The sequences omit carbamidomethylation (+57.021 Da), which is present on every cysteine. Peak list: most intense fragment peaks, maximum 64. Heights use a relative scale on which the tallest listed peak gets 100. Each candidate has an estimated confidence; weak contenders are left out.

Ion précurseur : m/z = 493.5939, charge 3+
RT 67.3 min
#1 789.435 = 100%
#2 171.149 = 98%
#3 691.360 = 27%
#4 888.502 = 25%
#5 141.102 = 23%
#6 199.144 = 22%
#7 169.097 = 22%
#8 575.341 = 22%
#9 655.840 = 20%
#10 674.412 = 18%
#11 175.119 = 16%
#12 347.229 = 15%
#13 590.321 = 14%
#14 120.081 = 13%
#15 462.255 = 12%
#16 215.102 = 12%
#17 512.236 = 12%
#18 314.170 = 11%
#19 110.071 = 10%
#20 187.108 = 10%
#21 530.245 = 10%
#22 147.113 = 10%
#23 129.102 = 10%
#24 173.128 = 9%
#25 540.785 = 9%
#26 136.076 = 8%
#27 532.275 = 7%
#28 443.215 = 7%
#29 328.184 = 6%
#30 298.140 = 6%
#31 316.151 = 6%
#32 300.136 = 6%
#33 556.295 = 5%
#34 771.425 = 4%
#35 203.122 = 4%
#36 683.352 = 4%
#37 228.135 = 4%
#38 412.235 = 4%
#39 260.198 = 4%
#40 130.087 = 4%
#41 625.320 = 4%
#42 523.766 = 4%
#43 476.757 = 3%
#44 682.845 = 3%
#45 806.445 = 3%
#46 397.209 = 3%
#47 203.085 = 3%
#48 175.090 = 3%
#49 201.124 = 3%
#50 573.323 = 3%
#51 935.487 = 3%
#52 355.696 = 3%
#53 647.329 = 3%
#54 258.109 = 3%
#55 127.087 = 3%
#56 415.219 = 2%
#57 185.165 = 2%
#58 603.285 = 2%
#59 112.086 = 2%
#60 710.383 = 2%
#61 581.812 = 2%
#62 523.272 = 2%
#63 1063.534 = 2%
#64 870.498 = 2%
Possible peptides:
#1 PAMVQELHQGGRR (0.99)
Monoisotopic mass: 1477.7572 Da
Mass error: +1.8 ppm
Explained intensity: 28%
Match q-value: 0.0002
Protein match: Lysosomal alpha-glucosidase (GAA, P10253)
Position in protein: 425-437
Organism: Homo sapiens
Measured neutral mass: 1477.760 Da
Specificity: one end was not made by the enzyme
Order taken from the database: Q9-R12
Peak labels: 691.360 y12^2; 141.102 a2; 169.097 b2; 655.840 y11^2; 175.119 y1; 590.321 y10^2; 110.071 Imm-H; 540.785 y9^2; 532.275 y9-NH3^2; 300.136 b3; 556.295 y5-NH3; 683.352 y12-NH3^2 iso1; 412.235 y7^2; 476.757 y8^2; 682.845 y12-NH3^2; 806.445 y7-NH3; 573.323 y5; 935.487 y8-NH3; 355.696 y6^2; 647.329 y11-NH3^2; 112.086 Imm-R-NH3; 710.383 y6; 581.812 y10-NH3^2; 1063.534 y9-NH3

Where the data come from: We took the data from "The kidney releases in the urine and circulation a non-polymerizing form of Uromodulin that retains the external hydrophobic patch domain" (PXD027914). Derived from Homo sapiens. Sample details: material: urine; method: Orbitrap Exploris 480, FAIMS 3 compensation voltages, 180 min gradient. The protease used was trypsin. Fragmented using HCD.